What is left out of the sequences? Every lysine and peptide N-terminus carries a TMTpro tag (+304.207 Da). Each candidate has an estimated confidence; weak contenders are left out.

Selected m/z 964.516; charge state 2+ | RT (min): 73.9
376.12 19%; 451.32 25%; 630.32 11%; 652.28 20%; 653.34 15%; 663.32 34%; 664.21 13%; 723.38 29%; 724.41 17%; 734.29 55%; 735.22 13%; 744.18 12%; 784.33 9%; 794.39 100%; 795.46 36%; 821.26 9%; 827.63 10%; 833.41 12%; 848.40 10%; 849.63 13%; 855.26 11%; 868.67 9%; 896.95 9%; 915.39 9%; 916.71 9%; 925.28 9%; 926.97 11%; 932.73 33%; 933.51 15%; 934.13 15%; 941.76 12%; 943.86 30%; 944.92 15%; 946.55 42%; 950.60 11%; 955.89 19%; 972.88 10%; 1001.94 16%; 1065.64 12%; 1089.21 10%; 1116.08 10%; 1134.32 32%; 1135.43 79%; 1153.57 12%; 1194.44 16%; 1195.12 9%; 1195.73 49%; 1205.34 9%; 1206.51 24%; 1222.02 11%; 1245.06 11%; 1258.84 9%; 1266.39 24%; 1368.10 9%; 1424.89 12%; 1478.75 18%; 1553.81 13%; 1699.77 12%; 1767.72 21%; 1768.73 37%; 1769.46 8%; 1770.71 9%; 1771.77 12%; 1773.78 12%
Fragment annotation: b1 (376.12), y1 (451.32), b3 (652.28), y3 (663.32), y3 isotope (664.21), b4 (723.38), b4 isotope (724.41), y4 (734.29), y4 isotope (735.22), b5 (794.39), b5 isotope (795.46), y5 (849.63), y6 (950.60), y8 (1134.32), b9 (1194.44), y9 (1205.34)
Matches:
1) AEFAAPSTDAPDK, probability 0.99
Mods: only the fixed ones | Calculated mass: 1927.0184 Da | Share of listed intensity explained: 36% | Bonds covered: 9 of 12 | Protein: Exosome complex component RRP43 (EXOSC8, Q96B26) | Protein positions: 64-76

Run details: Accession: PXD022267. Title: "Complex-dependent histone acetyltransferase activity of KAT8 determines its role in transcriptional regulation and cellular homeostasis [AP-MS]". In terms of species, the sample is from Homo sapiens. Sample conditions: strain: THP-1; material: cells, anti-FLAG immunoprecipitate; treatment: anti-FLAG pull-down; mixed bait: parental, FLAG-KANSL2, FLAG-KANSL3, FLAG-KAT8. Proteins were subjected to digestion with trypsin. Fragment spectra were generated by CID and measured on Orbitrap Fusion Lumos. The fragment scans are low resolution (about ±0.5 m/z).